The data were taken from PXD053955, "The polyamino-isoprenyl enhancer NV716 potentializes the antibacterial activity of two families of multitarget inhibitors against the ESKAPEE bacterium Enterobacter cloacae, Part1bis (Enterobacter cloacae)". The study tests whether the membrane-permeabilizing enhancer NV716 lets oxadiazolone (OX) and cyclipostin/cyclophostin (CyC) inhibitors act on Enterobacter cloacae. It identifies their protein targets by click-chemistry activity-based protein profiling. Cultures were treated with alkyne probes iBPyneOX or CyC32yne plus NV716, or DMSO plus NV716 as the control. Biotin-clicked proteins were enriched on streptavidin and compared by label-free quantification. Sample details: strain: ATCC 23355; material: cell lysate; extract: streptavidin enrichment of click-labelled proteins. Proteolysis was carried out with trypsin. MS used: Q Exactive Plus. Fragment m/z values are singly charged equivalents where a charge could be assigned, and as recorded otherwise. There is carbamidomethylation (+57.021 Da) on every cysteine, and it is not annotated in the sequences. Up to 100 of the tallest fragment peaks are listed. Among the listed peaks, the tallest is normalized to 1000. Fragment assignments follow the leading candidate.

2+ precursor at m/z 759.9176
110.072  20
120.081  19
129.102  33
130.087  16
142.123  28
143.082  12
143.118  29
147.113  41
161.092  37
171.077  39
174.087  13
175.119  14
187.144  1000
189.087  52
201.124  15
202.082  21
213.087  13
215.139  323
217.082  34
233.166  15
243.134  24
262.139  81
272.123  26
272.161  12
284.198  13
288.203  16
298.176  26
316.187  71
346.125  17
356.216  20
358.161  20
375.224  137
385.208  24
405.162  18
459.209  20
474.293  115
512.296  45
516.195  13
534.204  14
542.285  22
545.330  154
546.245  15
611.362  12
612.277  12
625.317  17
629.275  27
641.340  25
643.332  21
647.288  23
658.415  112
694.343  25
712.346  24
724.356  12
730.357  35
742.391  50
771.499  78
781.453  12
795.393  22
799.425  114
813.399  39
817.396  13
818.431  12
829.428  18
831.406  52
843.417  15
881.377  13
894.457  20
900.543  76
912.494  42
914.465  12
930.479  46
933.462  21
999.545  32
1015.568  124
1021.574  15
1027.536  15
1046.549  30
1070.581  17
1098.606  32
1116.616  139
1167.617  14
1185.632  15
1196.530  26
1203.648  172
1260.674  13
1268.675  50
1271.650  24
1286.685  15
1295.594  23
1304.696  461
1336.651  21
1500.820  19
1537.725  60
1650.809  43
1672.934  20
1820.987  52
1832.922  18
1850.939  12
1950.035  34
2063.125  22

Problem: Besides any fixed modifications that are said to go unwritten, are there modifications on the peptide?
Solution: Nope.

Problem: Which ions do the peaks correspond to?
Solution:
m/z 147.113: y1
m/z 262.139: y2
m/z 375.224: y3
m/z 474.293: y4
m/z 545.330: y5
m/z 658.415: y6
m/z 771.499: y7
m/z 900.543: y8
m/z 1015.568: y9
m/z 1116.616: y10
m/z 1203.648: y11
m/z 1304.696: y12
m/z 215.139: b2
m/z 316.187: b3
m/z 129.102: y1-H2O
m/z 130.087: y1-NH3
m/z 1098.606: y10-H2O
m/z 1185.632: y11-H2O
m/z 1286.685: y12-H2O
m/z 298.176: b3-H2O
m/z 385.208: b4-H2O
m/z 843.417: b8-H2O
m/z 1027.536: b10-H2O
m/z 187.144: a2
m/z 161.092: int. TS-CO
m/z 171.077: int. TS-H2O
m/z 189.087: int. TS
m/z 217.082: int. TD
m/z 243.134: int. EL
m/z 284.198: int. LAV
m/z 346.125: int. TDE
m/z 356.216: int. ELL
m/z 358.161: int. DEL
m/z 405.162: int. TSTD
m/z 459.209: int. TDEL

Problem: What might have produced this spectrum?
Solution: TITSTDELLAVLDK
Probability: 0.99
Other contenders: n/a

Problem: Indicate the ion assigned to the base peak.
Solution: m/z 187.144 is due to a2, that is, the first 2 residues (TI), charge 1+, minus CO.